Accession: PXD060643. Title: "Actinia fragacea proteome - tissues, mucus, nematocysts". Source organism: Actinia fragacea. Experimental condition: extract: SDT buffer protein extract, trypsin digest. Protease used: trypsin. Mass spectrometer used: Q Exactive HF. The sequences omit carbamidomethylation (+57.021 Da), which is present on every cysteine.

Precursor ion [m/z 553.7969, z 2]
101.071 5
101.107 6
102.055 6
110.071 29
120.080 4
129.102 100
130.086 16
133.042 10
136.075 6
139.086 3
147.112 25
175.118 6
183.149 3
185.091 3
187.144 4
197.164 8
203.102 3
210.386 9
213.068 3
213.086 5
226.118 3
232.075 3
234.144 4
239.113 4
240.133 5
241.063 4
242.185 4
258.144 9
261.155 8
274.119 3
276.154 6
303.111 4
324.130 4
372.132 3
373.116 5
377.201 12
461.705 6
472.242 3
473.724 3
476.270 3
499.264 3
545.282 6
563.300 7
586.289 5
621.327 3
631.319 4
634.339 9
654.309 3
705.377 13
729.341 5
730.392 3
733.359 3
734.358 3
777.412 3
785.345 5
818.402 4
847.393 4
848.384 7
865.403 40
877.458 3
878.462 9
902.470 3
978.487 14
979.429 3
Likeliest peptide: KICAASVTEK
Posterior probability: 0.99
PTMs: only the fixed ones
Mass error: -0.8 ppm
Matched intensity: 60%
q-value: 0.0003
Source protein: Collagen alpha-4(VI) chain-like isoform X1 (LOC116298306, A0A6P8I1Z3)
Location: 71-80
Order not shown by the fragments: none
Peak labels:
101.071 5 ?
101.107 6 a1
102.055 6 imm E
110.071 29 ?
120.080 4 ?
129.102 100 y1-H2O
130.086 16 y1-NH3
133.042 10 imm C(cam)
136.075 6 ?
139.086 3 ?
147.112 25 y1
175.118 6 ?
183.149 3 ?
185.091 3 ?
187.144 4 ?
197.164 8 ?
203.102 3 ?
210.386 9 ?
213.068 3 ?
213.086 5 ?
226.118 3 ?
232.075 3 ?
234.144 4 ?
239.113 4 ?
240.133 5 ?
241.063 4 ?
242.185 4 b2
258.144 9 y2-H2O
261.155 8 ?
274.119 3 ?
276.154 6 y2
303.111 4 internal-CAA
324.130 4 ?
372.132 3 ?
373.116 5 ?
377.201 12 y3
461.705 6 ?
472.242 3 ?
473.724 3 ?
476.270 3 y4
499.264 3 ?
545.282 6 precursor-NH3++
563.300 7 y5
586.289 5 ?
621.327 3 ?
631.319 4 b6
634.339 9 y6
654.309 3 ?
705.377 13 y7
729.341 5 ?
730.392 3 b7
733.359 3 ?
734.358 3 ?
777.412 3 ?
785.345 5 ?
818.402 4 ?
847.393 4 y8-H2O
848.384 7 y8-NH3
865.403 40 y8
877.458 3 ?
878.462 9 ?
902.470 3 ?
978.487 14 y9
979.429 3 ?